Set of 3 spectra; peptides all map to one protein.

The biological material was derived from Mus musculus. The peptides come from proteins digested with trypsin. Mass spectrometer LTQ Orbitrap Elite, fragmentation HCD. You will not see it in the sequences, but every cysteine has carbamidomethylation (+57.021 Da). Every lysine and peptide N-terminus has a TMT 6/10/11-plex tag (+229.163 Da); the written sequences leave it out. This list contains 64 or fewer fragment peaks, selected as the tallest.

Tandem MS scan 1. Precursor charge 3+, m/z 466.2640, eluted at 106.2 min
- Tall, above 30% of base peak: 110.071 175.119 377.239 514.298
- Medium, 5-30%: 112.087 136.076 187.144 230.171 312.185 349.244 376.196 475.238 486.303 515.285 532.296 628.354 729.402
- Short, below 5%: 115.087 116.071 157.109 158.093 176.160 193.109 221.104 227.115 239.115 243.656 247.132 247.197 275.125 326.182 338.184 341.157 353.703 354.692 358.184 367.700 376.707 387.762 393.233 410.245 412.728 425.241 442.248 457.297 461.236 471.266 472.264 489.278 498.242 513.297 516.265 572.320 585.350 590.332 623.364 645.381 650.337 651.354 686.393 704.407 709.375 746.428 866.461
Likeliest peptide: FHHTIGGSRR
Confidence: 0.99
Runners-up: none close
Fragment ions:
175.119	y1
532.296	y5
645.381	y6
746.428	y7
442.248	y8^2+
377.239	b1
514.298	b2
651.354	b3
326.182	b3^2+
376.707	b4^2+
157.109	y1-H2O
158.093	y1-NH3
628.354	y6-NH3
729.402	y7-NH3
866.461	y8-NH3
367.700	b4-H2O^2+
349.244	a1
486.303	a2
623.364	a3
221.104	HT-H2O internal
239.115	HT internal
247.132	HH-CO internal
275.125	HH internal
358.184	GGSR internal
110.071	H immonium
112.087	R-NH3 immonium
230.171	intact tag

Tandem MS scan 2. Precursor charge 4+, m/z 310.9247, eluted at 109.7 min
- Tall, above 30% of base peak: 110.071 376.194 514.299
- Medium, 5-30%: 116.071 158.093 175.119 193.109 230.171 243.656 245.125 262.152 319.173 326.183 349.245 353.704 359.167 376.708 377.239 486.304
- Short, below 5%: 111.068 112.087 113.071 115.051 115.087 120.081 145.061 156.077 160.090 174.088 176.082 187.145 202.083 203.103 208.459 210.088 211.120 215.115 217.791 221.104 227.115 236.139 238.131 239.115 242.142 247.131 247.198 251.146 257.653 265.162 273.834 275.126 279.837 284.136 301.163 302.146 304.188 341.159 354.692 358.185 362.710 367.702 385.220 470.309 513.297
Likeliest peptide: FHHTIGGSR
Confidence: 0.99
Runners-up: none close
Fragment ions:
175.119	y1
262.152	y2
319.173	y3
160.090	y3^2+
376.194	y4
377.239	b1
514.299	b2
257.653	b2^2+
326.183	b3^2+
217.791	b3^3+
376.708	b4^2+
158.093	y1-NH3
245.125	y2-NH3
301.163	y3-H2O
302.146	y3-NH3
358.185	y4-H2O
359.167	y4-NH3
236.139	y5-H2O^2+
367.702	b4-H2O^2+
349.245	a1
486.304	a2
115.051	GG internal
145.061	GS internal
202.083	GGS internal
211.120	HT-CO internal
221.104	HT-H2O internal
239.115	HT internal
247.131	HH-CO internal
275.126	HH internal
110.071	H immonium
112.087	R-NH3 immonium
120.081	F immonium
230.171	intact tag

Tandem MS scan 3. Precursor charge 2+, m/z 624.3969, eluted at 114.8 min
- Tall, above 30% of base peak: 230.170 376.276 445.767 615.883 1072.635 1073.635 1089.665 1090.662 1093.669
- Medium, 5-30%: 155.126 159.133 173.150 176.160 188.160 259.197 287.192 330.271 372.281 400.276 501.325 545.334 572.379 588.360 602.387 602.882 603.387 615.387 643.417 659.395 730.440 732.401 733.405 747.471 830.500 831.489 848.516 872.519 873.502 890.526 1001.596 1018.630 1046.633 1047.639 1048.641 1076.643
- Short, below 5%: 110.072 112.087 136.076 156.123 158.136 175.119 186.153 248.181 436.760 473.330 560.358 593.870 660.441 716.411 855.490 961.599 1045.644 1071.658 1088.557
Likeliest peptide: GLTSAGRK
Confidence: 0.99
Runners-up: none close
Fragment ions:
376.276	y1
660.441	y4
747.471	y5
848.516	y6
961.599	y7
287.192	b1
400.276	b2
501.325	b3
588.360	b4
659.395	b5
716.411	b6
872.519	b7
436.760	b7^2+
572.379	y3-NH3
643.417	y4-NH3
730.440	y5-NH3
830.500	y6-H2O
831.489	y6-NH3
855.490	b7-NH3
259.197	a1
372.281	a2
473.330	a3
560.358	a4
615.387	prec-H2O^2+
615.883	prec-NH3^2+
112.087	R-NH3 immonium
230.170	intact tag

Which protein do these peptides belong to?
Large ribosomal subunit protein eL15 (Rpl15, Q9CZM2).

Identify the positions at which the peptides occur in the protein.
GLTSAGRK (163-170), FHHTIGGSR (180-188), FHHTIGGSRR (180-189).

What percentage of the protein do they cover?
Coverage = 18/204 residues = 9%.